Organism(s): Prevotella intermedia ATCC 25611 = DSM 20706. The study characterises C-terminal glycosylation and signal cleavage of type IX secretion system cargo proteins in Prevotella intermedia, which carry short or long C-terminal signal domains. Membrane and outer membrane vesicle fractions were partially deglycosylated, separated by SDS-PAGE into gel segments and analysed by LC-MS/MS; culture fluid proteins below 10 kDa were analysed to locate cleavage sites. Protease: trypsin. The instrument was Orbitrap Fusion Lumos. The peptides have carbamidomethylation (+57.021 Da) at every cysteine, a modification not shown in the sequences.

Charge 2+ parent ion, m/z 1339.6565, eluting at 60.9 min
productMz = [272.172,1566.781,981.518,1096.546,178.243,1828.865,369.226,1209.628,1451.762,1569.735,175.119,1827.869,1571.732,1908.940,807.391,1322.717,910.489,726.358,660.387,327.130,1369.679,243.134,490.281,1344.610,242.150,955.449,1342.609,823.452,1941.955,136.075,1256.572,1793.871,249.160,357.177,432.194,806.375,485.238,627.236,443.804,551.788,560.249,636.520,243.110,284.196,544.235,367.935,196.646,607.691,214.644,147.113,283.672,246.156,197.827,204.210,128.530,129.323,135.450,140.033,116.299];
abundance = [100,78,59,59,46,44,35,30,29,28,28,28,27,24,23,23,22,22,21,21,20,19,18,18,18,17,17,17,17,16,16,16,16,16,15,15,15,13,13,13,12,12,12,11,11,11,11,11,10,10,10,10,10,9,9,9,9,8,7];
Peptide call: IENQEGVDNIDEIIDASYGIMIAR
Match confidence: high, 99%
Elemental formula: C114H184N30O42S
Error: +3.0 ppm
Share of listed intensity explained: 38%
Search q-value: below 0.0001
Peak identities: imm. Y 136.075, y1 175.119, b2 243.134, y2 246.156, b3 357.177, b4 485.238, y4 490.281, y6 660.387, y7 823.452, y8 910.489, y9 981.518, y10 1096.546, y11 1209.628, y12 1322.717, y13 1451.762, y14 1566.781, y17 1908.940